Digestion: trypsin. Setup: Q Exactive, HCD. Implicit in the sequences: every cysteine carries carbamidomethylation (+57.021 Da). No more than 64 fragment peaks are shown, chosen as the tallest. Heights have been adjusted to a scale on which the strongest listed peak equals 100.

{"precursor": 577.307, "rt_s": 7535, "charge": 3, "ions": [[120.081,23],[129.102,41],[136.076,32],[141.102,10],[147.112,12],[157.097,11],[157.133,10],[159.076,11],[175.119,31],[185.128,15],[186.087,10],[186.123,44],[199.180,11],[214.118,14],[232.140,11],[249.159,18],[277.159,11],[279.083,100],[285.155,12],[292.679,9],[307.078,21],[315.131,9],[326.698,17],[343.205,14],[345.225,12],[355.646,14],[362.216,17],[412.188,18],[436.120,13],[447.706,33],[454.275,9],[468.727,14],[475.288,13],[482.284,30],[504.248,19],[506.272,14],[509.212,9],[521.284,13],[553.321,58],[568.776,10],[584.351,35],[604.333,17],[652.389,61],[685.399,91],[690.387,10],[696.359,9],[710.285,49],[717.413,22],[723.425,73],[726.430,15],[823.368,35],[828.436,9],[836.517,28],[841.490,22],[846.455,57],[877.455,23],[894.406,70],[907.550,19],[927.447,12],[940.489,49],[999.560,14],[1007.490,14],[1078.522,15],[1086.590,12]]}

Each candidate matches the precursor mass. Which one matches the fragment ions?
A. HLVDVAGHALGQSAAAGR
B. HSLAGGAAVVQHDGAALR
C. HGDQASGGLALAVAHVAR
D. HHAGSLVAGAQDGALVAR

C, i.e. HGDQASGGLALAVAHVAR.

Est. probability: 99%
Annotated peaks: y1 = 175.119; y3 = 345.225; y4 = 482.284; y5 = 553.321; y6 = 652.389; y6²⁺ = 326.698; y7 = 723.425; y7²⁺ = 362.216; y8 = 836.517; y9 = 907.550; y9²⁺ = 454.275; b5 = 509.212; b8 = 710.285; b8²⁺ = 355.646; b9 = 823.368; b9²⁺ = 412.188; b10 = 894.406; b10²⁺ = 447.706; b11 = 1007.490; b11²⁺ = 504.248; b12 = 1078.522; internal LA-CO = 157.133; internal AS = 159.076; internal LA = 185.128; internal DQA = 315.131